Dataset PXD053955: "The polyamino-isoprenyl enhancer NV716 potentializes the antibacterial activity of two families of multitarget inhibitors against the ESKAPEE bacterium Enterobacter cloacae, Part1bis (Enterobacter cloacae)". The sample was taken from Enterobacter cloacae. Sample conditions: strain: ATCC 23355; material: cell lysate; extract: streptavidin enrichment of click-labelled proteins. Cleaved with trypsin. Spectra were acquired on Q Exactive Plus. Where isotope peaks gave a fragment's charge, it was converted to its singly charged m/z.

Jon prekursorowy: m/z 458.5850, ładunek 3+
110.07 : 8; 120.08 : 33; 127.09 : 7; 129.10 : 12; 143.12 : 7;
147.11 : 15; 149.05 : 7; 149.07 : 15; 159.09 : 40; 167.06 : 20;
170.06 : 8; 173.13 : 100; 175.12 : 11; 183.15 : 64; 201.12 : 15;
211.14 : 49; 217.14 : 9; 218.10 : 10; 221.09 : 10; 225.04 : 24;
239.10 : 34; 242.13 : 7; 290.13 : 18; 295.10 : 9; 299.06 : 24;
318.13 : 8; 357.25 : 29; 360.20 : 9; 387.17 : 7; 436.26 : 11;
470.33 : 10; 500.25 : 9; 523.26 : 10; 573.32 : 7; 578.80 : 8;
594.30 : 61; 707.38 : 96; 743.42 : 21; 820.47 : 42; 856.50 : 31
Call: SIWMIGLHAFAK (confidence 0.99)
PTMs: none; Precursor error: +0.4 ppm; Bonds covered: 7 of 11; Neutral mass: 1372.733 Da; Order not fixed by the main ion series: S1-I2, W3-M4, G6-L7, A9-F10
Annotated peaks: 173.13 (a2) | 159.09 (W immonium) | 120.08 (F immonium) | 856.50 (y8) | 743.42 (y7) | 201.12 (b2) | 147.11 (y1) | 129.10 (y1-H2O) | 436.26 (y4) | 578.80 (b10(2+)) | 110.07 (H immonium) | 573.32 (y5)